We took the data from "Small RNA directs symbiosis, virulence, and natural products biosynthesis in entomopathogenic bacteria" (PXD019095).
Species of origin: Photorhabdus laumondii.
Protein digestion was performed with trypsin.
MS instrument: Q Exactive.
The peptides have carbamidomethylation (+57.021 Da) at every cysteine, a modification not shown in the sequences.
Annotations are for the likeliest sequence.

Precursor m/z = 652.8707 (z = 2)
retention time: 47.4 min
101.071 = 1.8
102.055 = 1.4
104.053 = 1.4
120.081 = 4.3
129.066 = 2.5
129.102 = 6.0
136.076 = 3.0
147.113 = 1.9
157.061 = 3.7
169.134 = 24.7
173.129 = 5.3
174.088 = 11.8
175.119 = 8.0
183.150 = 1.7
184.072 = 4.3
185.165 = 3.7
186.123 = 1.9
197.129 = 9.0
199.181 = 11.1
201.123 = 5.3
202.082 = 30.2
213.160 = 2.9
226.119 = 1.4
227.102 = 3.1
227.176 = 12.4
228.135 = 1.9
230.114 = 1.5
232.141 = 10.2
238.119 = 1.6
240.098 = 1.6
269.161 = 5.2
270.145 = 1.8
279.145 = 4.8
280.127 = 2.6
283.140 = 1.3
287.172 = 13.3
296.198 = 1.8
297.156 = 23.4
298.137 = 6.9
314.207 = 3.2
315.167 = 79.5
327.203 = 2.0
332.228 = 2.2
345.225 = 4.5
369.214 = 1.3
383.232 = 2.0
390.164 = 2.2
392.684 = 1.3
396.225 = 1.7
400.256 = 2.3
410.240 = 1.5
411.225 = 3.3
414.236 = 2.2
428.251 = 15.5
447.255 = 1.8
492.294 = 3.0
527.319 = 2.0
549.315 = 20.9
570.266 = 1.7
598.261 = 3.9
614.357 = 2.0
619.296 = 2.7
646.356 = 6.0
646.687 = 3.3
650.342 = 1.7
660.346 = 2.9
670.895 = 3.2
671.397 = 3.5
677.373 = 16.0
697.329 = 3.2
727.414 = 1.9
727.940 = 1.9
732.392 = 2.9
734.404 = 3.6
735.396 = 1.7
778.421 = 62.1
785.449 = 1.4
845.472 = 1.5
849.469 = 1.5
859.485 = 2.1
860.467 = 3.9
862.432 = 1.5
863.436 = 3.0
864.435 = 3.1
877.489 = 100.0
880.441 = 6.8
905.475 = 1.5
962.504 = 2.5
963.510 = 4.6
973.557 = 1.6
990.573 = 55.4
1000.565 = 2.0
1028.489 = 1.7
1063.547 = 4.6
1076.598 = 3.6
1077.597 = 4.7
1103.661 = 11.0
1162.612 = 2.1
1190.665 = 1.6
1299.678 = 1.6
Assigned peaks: y1 = 175.119, y2 = 232.141, y3 = 345.225, y4 = 492.294, y5 = 549.315, y6 = 677.373, y7 = 778.421, y8 = 877.489, y9 = 990.573, y10 = 1103.661, b2 = 202.082, b3 = 315.167, b4 = 428.251, b5 = 527.319, y6-NH3 = 660.346, y8-H2O = 859.485, y8-NH3 = 860.467, b2-H2O = 184.072, b3-H2O = 297.156, b3-NH3 = 298.137, b4-H2O = 410.240, b4-NH3 = 411.225, a2 = 174.088, a3 = 287.172, a4 = 400.256, int(SL-CO) = 173.129, int(IV-CO) = 185.165, int(LI-CO) = 199.181, int(SL) = 201.123, int(IV) = 213.160, int(LI) = 227.176, int(TQ) = 230.114, int(SLI-H2O) = 296.198, int(SLI) = 314.207, Imm-Q = 101.071, Imm-F = 120.081
Match: NSLIVTQGFIGR
Confidence in the match: firm, 99%
Chemical formula: C58H97N17O17; Precursor error: +1.5 ppm; Share of listed intensity explained: 74%; Bond coverage: 10 of 11; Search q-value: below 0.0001; Organism: Photorhabdus laumondii; Residues the ladder does not order: N1-S2